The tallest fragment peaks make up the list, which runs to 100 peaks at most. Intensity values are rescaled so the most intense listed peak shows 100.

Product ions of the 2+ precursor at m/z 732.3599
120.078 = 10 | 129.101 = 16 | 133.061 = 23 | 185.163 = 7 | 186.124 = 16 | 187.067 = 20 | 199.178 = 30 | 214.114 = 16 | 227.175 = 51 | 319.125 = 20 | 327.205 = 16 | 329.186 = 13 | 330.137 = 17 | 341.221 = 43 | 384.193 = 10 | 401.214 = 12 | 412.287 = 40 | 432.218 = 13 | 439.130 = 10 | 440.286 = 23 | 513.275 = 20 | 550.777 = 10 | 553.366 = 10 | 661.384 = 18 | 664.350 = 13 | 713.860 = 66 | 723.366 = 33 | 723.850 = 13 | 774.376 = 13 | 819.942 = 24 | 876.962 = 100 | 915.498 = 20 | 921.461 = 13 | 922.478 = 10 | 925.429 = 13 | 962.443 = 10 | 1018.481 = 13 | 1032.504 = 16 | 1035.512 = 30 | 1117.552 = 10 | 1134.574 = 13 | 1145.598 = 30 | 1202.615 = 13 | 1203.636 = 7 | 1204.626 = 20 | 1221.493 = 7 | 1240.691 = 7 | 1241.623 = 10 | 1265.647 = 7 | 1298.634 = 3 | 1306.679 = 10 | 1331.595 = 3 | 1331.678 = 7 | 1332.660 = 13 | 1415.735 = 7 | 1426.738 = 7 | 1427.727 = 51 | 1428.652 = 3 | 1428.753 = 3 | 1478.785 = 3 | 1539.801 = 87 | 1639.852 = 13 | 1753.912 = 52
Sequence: GSGQVNFKDVLGEN
Chance of being right: 99%
Modifications: none | Mass error: +0.0 ppm | Matched intensity: 23% | Measured neutral mass: 1462.705 Da
Peaks accounted for: Imm-F 120.08, y1 133.06, y3 319.13, b4 330.14, y5-H2O 513.28, p-H2O++ 723.37, p-NH3++ 723.85, y8 921.46, y9-NH3 1018.48, b10 1032.50, y9 1035.51, y10-NH3 1117.55, y10 1134.57, b11 1145.60, b12 1202.62, b13 1331.68

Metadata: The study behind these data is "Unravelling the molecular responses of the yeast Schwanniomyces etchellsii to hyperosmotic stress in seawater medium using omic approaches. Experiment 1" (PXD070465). Experimental condition: organism: Schwanniomyces etchellsii; strain: CECT 11406; material: yeast cells. The proteins were cleaved with trypsin. Data acquired on TripleTOF 6600+.